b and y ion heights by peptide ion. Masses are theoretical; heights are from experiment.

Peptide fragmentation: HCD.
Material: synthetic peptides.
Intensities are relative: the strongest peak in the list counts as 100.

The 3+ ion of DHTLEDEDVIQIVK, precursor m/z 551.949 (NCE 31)
600.408|100 (y_5)
955.364|59 (b_8)
147.113|50 (y_1)
487.324|48 (y_4)
711.294|46 (b_6)
253.093|41 (b_2)
596.267|34 (b_5)
814.503|32 (y_7)
354.141|32 (b_3)
246.181|30 (y_2)
699.476|28 (y_6)
359.265|24 (y_3)
467.225|22 (b_4)
1054.432|17 (b_9)
840.337|16 (b_7)
300.708|10 (y_5++)
244.166|4 (y_4++)
1167.516|3 (b_10)
356.151|3 (b_6++)
350.242|3 (y_6++)
648.291|2 (b_11++)
1295.575|2 (b_11)
420.672|2 (b_7++)
1058.573|2 (y_9)
704.833|2 (b_12++)
478.186|1 (b_8++)
943.546|1 (y_8)
584.262|1 (b_10++)
527.720|1 (b_9++)
234.116|1 (b_4++)
298.637|1 (b_5++)
127.050|1 (b_2++)
701.377|1 (y_12++)

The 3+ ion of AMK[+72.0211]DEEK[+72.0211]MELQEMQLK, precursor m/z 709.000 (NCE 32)
776.397|100 (y_6)
147.113|50 (y_1)
889.481|44 (y_7)
403.201|40 (b_3)
648.339|39 (y_5)
976.429|38 (b_7)
519.296|35 (y_4)
1018.524|33 (y_8)
260.197|31 (y_2)
388.255|23 (y_3)
518.228|22 (b_4)
647.271|22 (b_5)
1149.564|16 (y_9)
488.718|12 (b_7++)
445.244|9 (y_7++)
1236.512|8 (b_9)
1107.470|7 (b_8)
554.238|6 (b_8++)
575.286|6 (y_9++)
203.085|5 (b_2)
388.702|4 (y_6++)
803.852|3 (b_12++)
388.660|3 (b_6++)
869.373|2 (b_13++)
1349.596|1 (b_10)
618.760|1 (b_9++)
861.900|1 (y_13++)

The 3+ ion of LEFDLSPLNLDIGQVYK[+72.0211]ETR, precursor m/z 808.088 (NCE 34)
1052.537|100 (y_8)
768.389|98 (y_5)
175.119|50 (y_1)
243.134|43 (b_2)
867.457|42 (y_6)
1280.648|35 (y_10)
995.516|25 (y_7)
1165.621|18 (y_9)
605.325|18 (y_4)
405.209|17 (y_3)
505.229|15 (b_4)
705.345|14 (b_6)
276.167|13 (y_2)
1393.732|10 (y_11)
1507.775|10 (y_12)
915.482|9 (b_8)

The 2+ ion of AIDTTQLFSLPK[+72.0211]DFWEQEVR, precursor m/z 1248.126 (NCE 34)
1405.675|100 (y_10)
993.479|31 (y_7)
1605.791|27 (y_12)
1752.859|21 (y_13)
1518.759|16 (y_11)
531.289|13 (y_4)
274.187|11 (y_2)
175.119|10 (y_1)
846.410|8 (y_6)
630.309|7 (b_6)
300.155|7 (b_3)
1865.943|7 (y_14)
1108.506|6 (y_8)
660.331|5 (y_5)
743.393|5 (b_7)
401.203|5 (b_4)
185.128|5 (b_2)
502.251|4 (b_5)
403.230|3 (y_3)
1308.622|3 (y_9)
703.341|2 (y_10++)

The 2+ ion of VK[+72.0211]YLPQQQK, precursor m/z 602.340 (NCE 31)
628.341|100 (y_5)
300.192|72 (b_2)
904.489|48 (y_7)
147.113|35 (y_1)
741.425|31 (y_6)
463.255|23 (b_3)
403.230|12 (y_3)
531.289|5 (y_4)
337.200|5 (b_5++)
576.339|4 (b_4)
314.674|4 (y_5++)
275.171|4 (y_2)
1104.605|2 (y_8)
552.806|1 (y_8++)
452.748|1 (y_7++)
929.509|1 (b_7)

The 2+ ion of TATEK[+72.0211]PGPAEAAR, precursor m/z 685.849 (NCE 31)
768.400|100 (y_8)
175.119|11 (y_1)
173.092|9 (b_2)
968.516|9 (y_9)
671.347|7 (y_7)
403.182|7 (b_4)
484.762|6 (y_9++)
274.140|6 (b_3)
614.326|6 (y_6)
603.298|4 (b_5)
384.704|4 (y_8++)
317.193|4 (y_3)
1097.559|3 (y_10)
246.156|2 (y_2)
1198.606|2 (y_11)
446.236|2 (y_4)
307.666|1 (y_6++)
599.807|1 (y_11++)
700.351|1 (b_6)
1196.579|1 (b_12)
757.373|1 (b_7)
1125.542|1 (b_11)
925.463|1 (b_9)

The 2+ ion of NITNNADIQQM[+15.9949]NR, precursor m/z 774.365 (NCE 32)
1219.548|100 (y_10)
228.134|92 (b_2)
175.119|86 (y_1)
1105.505|65 (y_9)
692.314|53 (y_5)
920.425|44 (y_7)
1320.596|43 (y_11)
856.416|36 (b_8)
805.398|31 (y_6)
1259.568|30 (b_11)
436.197|23 (y_3)
329.182|23 (b_3)
443.225|21 (b_4)
564.256|20 (y_4)
628.305|17 (b_6)

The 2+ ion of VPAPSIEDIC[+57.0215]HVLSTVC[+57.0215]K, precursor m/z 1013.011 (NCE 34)
879.432|100 (y_15++)
307.143|92 (y_2)
197.128|77 (b_2)
594.292|48 (y_5)
707.376|43 (y_6)
1460.687|39 (y_12)
1103.534|38 (y_9)
1331.645|33 (y_11)
963.477|29 (y_17++)
268.166|29 (b_3)
1216.618|27 (y_10)
1757.856|26 (y_15)
943.503|23 (y_8)
806.444|22 (y_7)
406.212|21 (y_3)
914.950|21 (y_16++)
147.113|19 (y_1)
659.827|19 (b_12++)
1573.771|18 (y_13)
1219.578|17 (b_11)
507.260|17 (y_4)
1660.803|15 (y_14)
365.218|13 (b_4)
1318.646|13 (b_12)
1828.893|12 (y_16)
809.404|12 (b_8)
610.292|12 (b_11++)
1431.730|10 (b_13)
452.250|9 (b_5)
1082.519|9 (b_10)
830.905|8 (y_14++)
730.847|7 (y_12++)
716.369|6 (b_13++)
787.389|6 (y_13++)
608.812|6 (y_10++)
922.488|5 (b_9)

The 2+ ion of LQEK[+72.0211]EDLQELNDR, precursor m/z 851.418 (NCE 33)
242.150|100 (b_2)
175.119|90 (y_1)
517.273|59 (y_4)
646.315|55 (y_5)
404.189|45 (y_3)
371.193|35 (b_3)
290.146|18 (y_2)
1002.485|14 (y_8)
1131.528|10 (y_9)
815.378|10 (b_6)
887.458|9 (y_7)
571.309|8 (b_4)

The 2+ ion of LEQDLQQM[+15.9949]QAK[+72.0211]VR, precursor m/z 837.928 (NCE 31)
175.119|100 (y_1)
948.493|81 (y_7)
1076.552|58 (y_8)
274.187|54 (y_2)
243.134|48 (b_2)
474.303|48 (y_3)
673.399|47 (y_5)
545.341|46 (y_4)
486.219|43 (b_4)
1304.663|34 (y_10)
1189.636|24 (y_9)
371.193|20 (b_3)
599.304|14 (b_5)
1432.721|12 (y_11)
855.421|10 (b_7)
716.864|5 (y_11++)
595.322|5 (y_9++)
474.750|5 (y_7++)
410.721|5 (y_6++)
1130.515|4 (b_9)
1002.456|3 (b_8)
727.362|2 (b_6)
781.386|2 (y_12++)
1561.764|1 (y_12)
1201.552|1 (b_10)

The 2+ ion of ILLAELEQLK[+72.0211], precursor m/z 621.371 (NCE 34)
1015.567|100 (y_8)
902.483|77 (y_7)
227.175|76 (b_2)
831.446|37 (y_6)
702.403|26 (y_5)
1128.651|18 (y_9)
589.319|15 (y_4)
340.259|10 (b_3)
540.339|3 (b_5)

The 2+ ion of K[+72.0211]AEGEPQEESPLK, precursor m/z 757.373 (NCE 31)
927.478|100 (y_8)
272.160|70 (b_2)
401.203|42 (b_3)
1242.585|42 (y_11)
1113.542|34 (y_10)
147.113|25 (y_1)
444.282|24 (y_4)
357.250|19 (y_3)
587.267|18 (b_5)
1313.622|16 (y_12)
458.225|14 (b_4)
573.324|13 (y_5)
702.367|11 (y_6)
464.243|11 (y_8++)
1056.521|9 (y_9)
260.197|4 (y_2)
557.275|3 (y_10++)
830.425|2 (y_7)
471.214|2 (b_8++)
1157.496|2 (b_10)
1070.464|1 (b_9)
941.421|1 (b_8)
535.735|1 (b_9++)

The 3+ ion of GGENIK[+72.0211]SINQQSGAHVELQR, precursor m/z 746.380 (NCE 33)
783.903|100 (y_14++)
996.522|93 (y_9)
883.961|79 (y_15++)
683.845|54 (y_12++)
781.432|48 (y_6)
1124.581|47 (y_10)
909.490|46 (y_8)
545.304|44 (y_4)
358.136|44 (b_4)
244.093|43 (b_3)
997.524|38 (y_17++)
175.119|38 (y_1)
644.373|36 (y_5)
471.220|34 (b_5)
1366.682|29 (y_12)
740.387|27 (y_13++)
416.262|24 (y_3)
1252.639|21 (y_11)
303.178|20 (y_2)
852.469|16 (y_7)
671.336|11 (b_6)
115.050|11 (b_2)
940.503|10 (y_16++)
498.765|10 (y_9++)
626.823|9 (y_11++)
1566.798|8 (y_14)
391.219|7 (y_6++)
562.794|7 (y_10++)
455.249|7 (y_8++)
1479.766|5 (y_13)
1090.556|3 (y_19++)
758.368|3 (b_7)